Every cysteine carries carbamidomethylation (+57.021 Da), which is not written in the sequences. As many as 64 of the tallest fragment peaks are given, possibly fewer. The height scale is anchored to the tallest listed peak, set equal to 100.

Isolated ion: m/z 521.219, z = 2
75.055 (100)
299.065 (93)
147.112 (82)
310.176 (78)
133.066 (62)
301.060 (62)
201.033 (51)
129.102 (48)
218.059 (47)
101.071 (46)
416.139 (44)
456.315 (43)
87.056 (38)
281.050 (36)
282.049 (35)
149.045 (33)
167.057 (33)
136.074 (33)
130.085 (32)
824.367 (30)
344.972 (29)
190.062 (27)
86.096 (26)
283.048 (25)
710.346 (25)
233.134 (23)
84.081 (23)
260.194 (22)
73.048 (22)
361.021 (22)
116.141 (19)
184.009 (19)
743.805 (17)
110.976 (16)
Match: GCNADDVYK
Estimated confidence: 99%
Runners-up: none close
Mods: only the fixed ones | Chemical formula: C42H64N12O17S | Calculated monoisotopic mass: 1040.4233 Da | Intensity explained: 38% | Backbone bonds with an ion: 4 of 8 | Source protein: Phosphate acetyltransferase (pta, A0A0H2ZPD3) | Position in protein: 304-312 | Precursor neutral mass: 1040.423 Da | Order not fixed by the main ion series: G1-C2, A4-V7
Peak annotations: y1 147.112 | y2 310.176 | y6 710.346 | y7 824.367 | b2 218.059 | y1-H2O 129.102 | y1-NH3 130.085 | a2 190.062 | int. NADD 416.139 | K-NH3 immonium 84.081 | N immonium 87.056 | Y immonium 136.074

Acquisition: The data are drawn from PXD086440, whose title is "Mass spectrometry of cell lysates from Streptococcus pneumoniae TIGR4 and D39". Species listed for the study: Streptococcus pneumoniae TIGR4 and Streptococcus pneumoniae D39. Protein digestion was performed with trypsin. The measurements were made on Q Exactive HF.